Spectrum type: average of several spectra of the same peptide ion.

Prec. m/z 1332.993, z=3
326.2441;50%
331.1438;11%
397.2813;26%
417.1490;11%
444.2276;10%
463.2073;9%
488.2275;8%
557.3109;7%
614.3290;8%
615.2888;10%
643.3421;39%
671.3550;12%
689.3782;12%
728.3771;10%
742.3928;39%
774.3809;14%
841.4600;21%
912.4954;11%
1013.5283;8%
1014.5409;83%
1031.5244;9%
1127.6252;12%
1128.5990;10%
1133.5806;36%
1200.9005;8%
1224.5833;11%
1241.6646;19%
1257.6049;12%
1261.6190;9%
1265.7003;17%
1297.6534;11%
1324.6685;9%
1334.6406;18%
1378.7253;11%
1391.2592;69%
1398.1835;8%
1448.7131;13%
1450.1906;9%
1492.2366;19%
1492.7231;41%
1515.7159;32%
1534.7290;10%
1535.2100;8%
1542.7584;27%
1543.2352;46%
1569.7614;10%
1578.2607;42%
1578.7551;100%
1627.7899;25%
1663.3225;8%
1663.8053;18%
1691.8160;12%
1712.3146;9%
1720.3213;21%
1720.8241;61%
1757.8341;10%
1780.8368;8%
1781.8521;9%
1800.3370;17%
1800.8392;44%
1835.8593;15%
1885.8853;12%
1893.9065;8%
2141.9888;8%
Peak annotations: y3 +QC[+57.0215]R 463.2073; y5 +LI 689.3782; y8 +PVE 1014.5409; y9 +I 1127.6252; y10 +N 1241.6646; y11 +H 1378.7253; y14 +C[+57.0215]QN[+0.9840] 1781.8521; y21(2+) 1297.6534; y25(2+) 1492.7231; y26(2+) +T 1543.2352; y27(2+) +A 1578.7551; y29(2+) +AV 1663.8053; y31(2+) +GG 1720.8241; y32(2+) +C[+57.0215] 1800.8392; y33(3+) +A 1224.5833; y34(2+) +V 1885.8853; y34(3+) 1257.6049; b3 +IIV 326.2441; b4 +A 397.2813; b5 +C[+57.0215] 557.3109; b6 +G 614.3290; b7 +G 671.3550; b8 +A 742.3928; b9 +V 841.4600; b10 +A 912.4954; b11 +T 1013.5283; b28(2+) 1492.2366; y26-17(2+) 1534.7290; y27-18(2+) 1569.7614; y31-17(2+) 1712.3146; VAC[+57.0215] internal 331.1438; IVAC[+57.0215] internal 444.2276; y26-17(2+)+i 1535.2100
Proposed peptide: IIVAC[+57.0215]GGAVATSTMAAEEIKELC[+57.0215]QN[+0.9840]HNIPVELIQC[+57.0215]R (confident)
PTMs: carbamidomethylation on C5, carbamidomethylation on C23, deamidation on N25 and carbamidomethylation on C35; Chemical formula: C168H282N48O56S4; Calculated monoisotopic mass: 3995.9577 Da; Backbone bonds with an ion: 18 of 35; Protein's organism: Escherichia coli; Order not fixed by the main ion series: S12-A15, A16-L22, C23-N25, P29-E31, Q34-R36

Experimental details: Material from Escherichia coli was analysed. Which fragmentation method? HCD.